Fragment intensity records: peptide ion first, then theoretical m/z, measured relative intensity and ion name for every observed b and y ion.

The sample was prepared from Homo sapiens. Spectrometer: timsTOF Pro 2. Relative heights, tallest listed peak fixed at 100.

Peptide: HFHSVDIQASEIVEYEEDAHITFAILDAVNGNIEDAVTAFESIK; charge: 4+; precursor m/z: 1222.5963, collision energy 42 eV
476.271	67% "y4"
623.340	63% "y5"
694.377	43% "y6"
795.425	96% "y7"
894.493	72% "y8"
1003.508	91% "y19^2+"
1209.600	15% "y11"
1276.090	65% "b22^2+"
1436.727	44% "y13"
1437.730	100% "y27^2+"
1441.685	48% "b25^2+"
1493.748	29% "y14"
1607.791	53% "y15"

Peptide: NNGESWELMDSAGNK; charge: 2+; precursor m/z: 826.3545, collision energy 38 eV
229.093	59% "b2"
286.115	92% "b3"
318.177	81% "y3"
389.214	53% "y4"
415.157	34% "b4"
476.246	38% "y5"
502.189	75% "b5"
591.273	55% "y6"
722.314	79% "y7"
817.311	32% "b7"
835.398	51% "y8"
930.395	27% "b8"
964.440	100% "y9"
1150.520	31% "y10"
1176.463	91% "b10"
1237.552	84% "y11"
1366.594	42% "y12"
1423.616	62% "y13"
1505.596	67% "b14"

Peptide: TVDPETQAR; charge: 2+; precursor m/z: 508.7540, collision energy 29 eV
316.150	54% "b3"
475.262	71% "y4"
604.305	50% "y5"
701.358	67% "y6"
816.385	100% "y7"
915.453	68% "y8"

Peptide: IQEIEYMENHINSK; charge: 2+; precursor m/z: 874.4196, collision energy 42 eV
371.193	84% "b3"
484.277	69% "b4"
613.319	100% "b5"
841.416	63% "y7"
1264.563	60% "y10"
1287.567	48% "b10"
1400.651	52% "b11"
1506.689	47% "y12"

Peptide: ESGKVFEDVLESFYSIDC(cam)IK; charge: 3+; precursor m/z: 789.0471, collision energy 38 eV
648.335	100% "b6"
794.882	20% "y13^2+"
898.434	29% "y7"
1045.502	84% "y8"
1053.472	82% "b18^2+"

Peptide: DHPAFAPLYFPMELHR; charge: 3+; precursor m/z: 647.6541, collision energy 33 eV
253.093	14% "b2"
350.146	19% "b3"
368.674	35% "b7^2+"
391.703	34% "y6^2+"
425.262	15% "y3"
465.237	33% "y7^2+"
506.748	33% "b9^2+"
546.768	41% "y8^2+"
554.305	29% "y4"
568.251	21% "b5"
639.289	37% "b6"
651.837	36% "y10^2+"
685.345	44% "y5"
687.355	25% "y11^2+"
736.341	33% "b7"
782.398	86% "y6"
844.935	23% "y14^2+"
849.425	100% "b8"
929.466	24% "y7"
1012.489	12% "b9"
1092.530	23% "y8"
1159.557	19% "b10"
1302.666	26% "y10"

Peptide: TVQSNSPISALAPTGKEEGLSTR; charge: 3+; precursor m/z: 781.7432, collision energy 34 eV
416.214	41% "b4"
617.289	48% "b6"
715.386	5% "y14^2+"
758.902	64% "y15^2+"
863.970	88% "y17^2+"
907.486	91% "y18^2+"
964.508	70% "y19^2+"
1008.024	100% "y20^2+"
1072.053	88% "y21^2+"

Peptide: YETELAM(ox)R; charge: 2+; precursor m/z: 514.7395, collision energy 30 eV
393.191	100% "y3"
394.161	33% "b3"
506.276	72% "y4"
635.318	64% "y5"
736.366	24% "y6"
865.408	99% "y7"

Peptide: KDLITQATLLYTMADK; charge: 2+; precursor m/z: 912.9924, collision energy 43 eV
333.177	89% "y3"
357.213	85% "b3"
470.297	94% "b4"
565.265	82% "y5"
699.404	100% "b6"
728.328	28% "y6"
770.441	48% "b7"
841.412	18% "y7"
954.496	61% "y8"
984.572	57% "b9"
1055.544	50% "y9"
1097.656	34% "b10"
1126.581	55% "y10"
1355.688	48% "y12"
1361.767	16% "b12"
1468.772	32% "y13"

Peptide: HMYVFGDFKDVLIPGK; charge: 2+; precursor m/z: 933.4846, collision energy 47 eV
269.107	52% "b2"
301.187	100% "y3"
414.271	43% "y4"
432.170	81% "b3"
527.355	20% "y5"
531.238	50% "b4"
626.424	60% "y6"
678.307	47% "b5"
850.355	26% "b7"
997.424	29% "b8"
1016.614	36% "y9"
1188.662	33% "y11"
1335.731	36% "y12"
1339.614	38% "b11"
1452.698	96% "b12"
1565.782	39% "b13"
1597.862	43% "y14"

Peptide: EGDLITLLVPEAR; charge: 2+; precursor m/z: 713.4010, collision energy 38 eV
302.098	67% "b3"
415.182	52% "b4"
472.251	79% "y4"
528.266	100% "b5"
571.320	72% "y5"
629.314	78% "b6"
684.404	42% "y6"
742.398	56% "b7"
797.488	69% "y7"
855.482	27% "b8"
898.536	85% "y8"
954.551	16% "b9"
1011.620	23% "y9"
1124.704	26% "y10"

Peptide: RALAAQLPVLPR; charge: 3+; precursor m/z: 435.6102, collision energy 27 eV
291.192	64% "y5^2+"
341.230	71% "b3"
385.256	36% "y3"
412.267	59% "b4"
483.304	86% "b5"
484.324	31% "y4"
581.377	59% "y5"
611.362	100% "b6"
694.461	54% "y6"
724.446	43% "b7"

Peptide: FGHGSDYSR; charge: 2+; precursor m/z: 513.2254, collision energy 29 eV
342.156	100% "b3"
425.214	63% "y3"
540.241	26% "y4"
627.273	33% "y5"
684.295	82% "y6"
821.354	60% "y7"
878.375	57% "y8"